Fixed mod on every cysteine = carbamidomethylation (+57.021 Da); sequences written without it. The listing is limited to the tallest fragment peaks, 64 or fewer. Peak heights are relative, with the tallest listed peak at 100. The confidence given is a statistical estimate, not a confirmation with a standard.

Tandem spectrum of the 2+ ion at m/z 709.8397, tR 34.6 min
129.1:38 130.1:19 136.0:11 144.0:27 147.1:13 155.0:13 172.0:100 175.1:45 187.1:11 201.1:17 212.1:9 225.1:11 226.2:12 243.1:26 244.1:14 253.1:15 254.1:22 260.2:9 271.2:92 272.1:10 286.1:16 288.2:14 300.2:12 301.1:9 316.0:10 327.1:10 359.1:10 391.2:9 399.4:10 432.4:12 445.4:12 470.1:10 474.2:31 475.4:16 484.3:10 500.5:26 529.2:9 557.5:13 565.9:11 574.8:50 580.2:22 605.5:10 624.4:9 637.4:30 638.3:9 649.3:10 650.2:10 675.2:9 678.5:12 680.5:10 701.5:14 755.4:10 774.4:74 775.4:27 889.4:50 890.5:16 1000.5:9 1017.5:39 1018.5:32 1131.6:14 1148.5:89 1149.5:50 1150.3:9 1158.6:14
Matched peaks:
y1 +R 175.1
y2 +L 288.2
y3 +W 474.2
y4 +Y 637.4
y5 +H 774.4
y6 +D 889.4
y6^2 445.4
y7 +Q 1017.5
y8 +M 1148.5
y8^2 574.8
y9^2 +V 624.4
b2 +NG 172.0
b3 +V 271.2
b2-NH3 155.0
b3-H2O 253.1
b3-NH3 254.1
a2 144.0
a3 243.1
b9 or y8-NH3 1131.6
imm Y 136.0
y4 13C 638.3
y5 13C 775.4
y6 13C 890.5
y7 13C 1018.5
y8 13C 1149.5
Call: NGVMQDHYWLR
Conf.: firm
Lower-ranked matches: none close
Elemental formula: C63H91N19O17S; Explained intensity: 64%; Backbone bonds with an ion: 9 of 10; Neutral mass: 1417.665 Da; Stretches of unproven order: N1-G2

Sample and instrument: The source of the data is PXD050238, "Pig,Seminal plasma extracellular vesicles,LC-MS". Sampled organism(s): Sus scrofa domesticus. Recorded for this sample: strain: Yorkshire; material: seminal plasma extracellular vesicles; extract: ultracentrifugation-isolated vesicles, urea lysis, FASP trypsin digest. Enzyme used for proteolysis: trypsin. The peptide ions were fragmented by HCD; the mass spectrometer was Orbitrap Fusion. MS2 resolution: low (0.5 m/z tolerance).